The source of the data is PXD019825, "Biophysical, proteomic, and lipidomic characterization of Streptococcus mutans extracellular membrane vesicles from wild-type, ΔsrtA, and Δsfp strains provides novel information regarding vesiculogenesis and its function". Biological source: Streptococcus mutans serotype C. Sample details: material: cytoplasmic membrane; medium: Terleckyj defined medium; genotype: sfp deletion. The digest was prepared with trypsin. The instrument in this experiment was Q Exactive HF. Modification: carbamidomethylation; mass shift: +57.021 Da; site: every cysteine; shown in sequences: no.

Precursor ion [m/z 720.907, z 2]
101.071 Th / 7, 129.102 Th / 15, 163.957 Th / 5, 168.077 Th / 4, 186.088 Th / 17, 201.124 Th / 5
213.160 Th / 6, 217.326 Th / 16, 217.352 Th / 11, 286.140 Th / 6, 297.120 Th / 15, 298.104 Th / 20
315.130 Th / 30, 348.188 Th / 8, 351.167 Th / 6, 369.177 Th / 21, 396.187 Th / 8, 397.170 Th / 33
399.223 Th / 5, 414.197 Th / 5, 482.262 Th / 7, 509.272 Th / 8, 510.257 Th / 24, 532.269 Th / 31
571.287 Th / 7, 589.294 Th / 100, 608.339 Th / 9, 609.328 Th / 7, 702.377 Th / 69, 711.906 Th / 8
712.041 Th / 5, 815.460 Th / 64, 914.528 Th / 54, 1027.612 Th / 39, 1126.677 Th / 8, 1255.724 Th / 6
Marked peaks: 348.188 is y4; 532.269 is y6 +PS; 589.294 is y7 +G; 702.377 is y8 +I; 815.460 is y9 +I; 914.528 is y10 +V; 1027.612 is y11 +L; 1126.677 is y12 +V; 1255.724 is y13 +E; 186.088 is b2 +QG; 315.130 is b3 +E; 414.197 is b4 +V; 129.102 is y1-H2O; 571.287 is y7-H2O; 168.077 is b2-H2O; 297.120 is b3-H2O; 298.104 is b3-NH3; 396.187 is b4-H2O; 397.170 is b4-NH3; 509.272 is b5-H2O; 510.257 is b5-NH3; 608.339 is b6-H2O; 609.328 is b6-NH3; 101.071 is a1; 711.906 is precursor-H2O++; 213.160 is internal-VL; 286.140 is internal-GEV; 399.223 is internal-GEVL
Leading candidate: QGEVLVIIGPSGSGK
Confidence in the match: near certain
Modified residues: none | Molecular formula: C63H109N17O21 | Calculated monoisotopic mass: 1439.7984 Da | Bonds covered: 9 of 14 | Source protein: Amino acid ABC transporter ATP-binding protein (IGS65_005115, A0AAX1K0P0) | Organism: Streptococcus mutans | Observed mass: 1439.799 Da